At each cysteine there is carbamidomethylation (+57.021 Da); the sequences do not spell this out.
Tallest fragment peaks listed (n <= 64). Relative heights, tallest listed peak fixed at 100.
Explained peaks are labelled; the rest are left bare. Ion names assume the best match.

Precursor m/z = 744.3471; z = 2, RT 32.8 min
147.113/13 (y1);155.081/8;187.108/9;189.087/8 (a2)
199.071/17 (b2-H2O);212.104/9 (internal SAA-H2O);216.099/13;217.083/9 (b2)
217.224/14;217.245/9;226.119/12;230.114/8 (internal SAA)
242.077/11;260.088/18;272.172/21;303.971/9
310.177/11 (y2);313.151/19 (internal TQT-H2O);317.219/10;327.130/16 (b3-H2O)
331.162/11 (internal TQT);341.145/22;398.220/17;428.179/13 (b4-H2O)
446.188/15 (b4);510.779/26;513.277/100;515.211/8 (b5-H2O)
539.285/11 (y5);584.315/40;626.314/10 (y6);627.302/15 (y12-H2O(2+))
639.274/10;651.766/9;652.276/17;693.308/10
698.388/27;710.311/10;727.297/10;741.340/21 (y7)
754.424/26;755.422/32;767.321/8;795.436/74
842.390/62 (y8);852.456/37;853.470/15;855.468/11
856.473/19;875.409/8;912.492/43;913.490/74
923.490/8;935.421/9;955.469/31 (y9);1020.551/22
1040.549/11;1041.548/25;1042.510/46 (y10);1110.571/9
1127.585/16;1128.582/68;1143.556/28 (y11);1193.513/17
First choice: DTQTSITDSSAAYK
Assignment confidence: 0.99
Modifications: none
Chemical formula: C61H98N16O27
Precursor neutral mass: 1486.680 Da
Order not fixed by the main ion series: D1-T2, S10-A12
Likely interfering peptide: GDSVSQGTGLAPGSPR/2 at m/z 743.37, with b3 (260.088); y2 (272.172); y5 (513.277); y6 (584.315); y8 (754.424); y9 (855.468); y10 (912.492); y11 (1040.549); y12 (1127.585)

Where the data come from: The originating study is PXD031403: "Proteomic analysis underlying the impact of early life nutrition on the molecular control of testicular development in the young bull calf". The material is from Bos taurus. Protease used: trypsin. The spectra come from Q Exactive, and fragmentation was by HCD.